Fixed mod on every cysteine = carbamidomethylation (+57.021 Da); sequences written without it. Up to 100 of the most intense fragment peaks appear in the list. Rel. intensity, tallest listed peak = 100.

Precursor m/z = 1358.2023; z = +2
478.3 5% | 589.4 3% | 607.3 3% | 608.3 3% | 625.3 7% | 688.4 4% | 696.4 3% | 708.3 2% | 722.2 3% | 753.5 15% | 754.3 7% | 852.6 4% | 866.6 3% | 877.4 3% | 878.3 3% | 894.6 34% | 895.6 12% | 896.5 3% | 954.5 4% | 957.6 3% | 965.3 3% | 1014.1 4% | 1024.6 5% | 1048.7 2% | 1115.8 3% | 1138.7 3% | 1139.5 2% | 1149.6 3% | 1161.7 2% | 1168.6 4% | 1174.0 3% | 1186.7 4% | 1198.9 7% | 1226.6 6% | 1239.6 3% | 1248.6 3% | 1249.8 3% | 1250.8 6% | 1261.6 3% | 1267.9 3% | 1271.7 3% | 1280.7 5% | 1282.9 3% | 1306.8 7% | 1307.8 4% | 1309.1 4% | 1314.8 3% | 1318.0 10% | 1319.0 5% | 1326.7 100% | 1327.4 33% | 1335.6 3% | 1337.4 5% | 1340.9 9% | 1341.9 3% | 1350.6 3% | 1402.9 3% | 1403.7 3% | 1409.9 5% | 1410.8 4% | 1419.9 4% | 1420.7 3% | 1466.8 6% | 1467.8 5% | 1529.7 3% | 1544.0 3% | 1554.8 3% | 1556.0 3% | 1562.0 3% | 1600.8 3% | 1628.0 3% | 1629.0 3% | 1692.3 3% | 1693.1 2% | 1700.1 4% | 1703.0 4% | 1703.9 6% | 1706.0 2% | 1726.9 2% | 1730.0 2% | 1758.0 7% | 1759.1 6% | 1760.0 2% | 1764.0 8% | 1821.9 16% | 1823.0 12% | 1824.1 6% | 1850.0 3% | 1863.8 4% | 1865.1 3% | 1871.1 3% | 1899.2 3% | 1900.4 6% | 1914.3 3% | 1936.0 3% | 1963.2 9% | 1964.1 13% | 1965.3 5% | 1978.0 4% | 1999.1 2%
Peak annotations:
478.3: y4
696.4: y6
753.5: y7
852.6: y8
1024.6: y10
1419.9: y14
1821.9: y18
1978.0: y19
894.6: b8
1048.7: b10
1149.6: b11
1409.9: b13
1466.8: b14
1963.2: b19
1402.9: y14-NH3
877.4: b8-NH3
866.6: a8
754.3: y7 isotope
895.6: b8 isotope
1403.7: y14-NH3 isotope
1410.8: b13 isotope
1420.7: y14 isotope
1467.8: b14 isotope
1823.0: y18 isotope
Best hit: VGPWANLRPGTM(ox)LGPQATVGAFTETK, almost certain, 99%
Modified residues: oxidation on M12
Molecular formula: C121H191N33O36S
Calculated monoisotopic mass: 2714.3850 Da
Precursor error: +1.9 ppm
Bond coverage: 12 of 25
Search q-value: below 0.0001
Species: Cutibacterium granulosum
Neutral mass: 2714.390 Da

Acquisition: Biological source: Cutibacterium granulosum DSM 20700. The digesting enzyme was trypsin. Recorded with CID fragmentation (instrument: Orbitrap Fusion Lumos). The fragment scans are low resolution (about ±0.5 m/z).